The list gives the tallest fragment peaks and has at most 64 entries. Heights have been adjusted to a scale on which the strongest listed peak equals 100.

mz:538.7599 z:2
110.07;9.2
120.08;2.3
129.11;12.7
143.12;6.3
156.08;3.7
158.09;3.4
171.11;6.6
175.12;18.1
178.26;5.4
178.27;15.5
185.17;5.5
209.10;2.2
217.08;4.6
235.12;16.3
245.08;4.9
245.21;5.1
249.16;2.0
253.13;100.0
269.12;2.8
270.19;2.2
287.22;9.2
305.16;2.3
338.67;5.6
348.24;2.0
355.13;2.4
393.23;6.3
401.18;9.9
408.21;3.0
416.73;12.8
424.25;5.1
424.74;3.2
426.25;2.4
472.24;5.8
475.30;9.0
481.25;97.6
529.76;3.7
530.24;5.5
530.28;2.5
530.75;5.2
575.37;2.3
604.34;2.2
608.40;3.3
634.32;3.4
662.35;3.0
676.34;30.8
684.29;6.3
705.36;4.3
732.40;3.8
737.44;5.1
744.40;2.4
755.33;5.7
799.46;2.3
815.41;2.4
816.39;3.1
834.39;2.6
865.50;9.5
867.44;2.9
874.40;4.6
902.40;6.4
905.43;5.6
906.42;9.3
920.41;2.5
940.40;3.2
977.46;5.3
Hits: {"DERPGEAFR": "99%"}
PTMs: none | Formula: C45H69N15O16 | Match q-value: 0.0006 | Source protein: ATP-dependent RNA helicase protein (deaD, Q2K875) | Species: Rhizobium etli | Observed mass: 1075.505 Da
Annotation:
120.08,imm F
158.09,y(1)-17
175.12,y(1)
217.08,a(2)
245.08,b(2)
269.12,b(5)-18(2+)
305.16,y(2)-17
338.67,y(6)(2+)
393.23,y(3)
401.18,b(3)
408.21,y(7)-17(2+)
416.73,y(7)(2+)
472.24,y(8)-18(2+)
481.25,y(8)(2+)
529.76,parent-18(2+)
676.34,y(6)
684.29,b(6)
755.33,b(7)
874.40,a(8)
902.40,b(8)

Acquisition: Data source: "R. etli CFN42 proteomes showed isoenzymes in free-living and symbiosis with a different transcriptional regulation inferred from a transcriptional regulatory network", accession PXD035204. Species of origin: Rhizobium etli CFN 42. Experimental condition: strain: CFN42; material: free-living cells; setting: free-living culture; time: 6 h growth; medium: minimal medium with ammonium chloride and succinate. Proteolytic enzyme: trypsin. Recorded with HCD fragmentation (instrument: LTQ).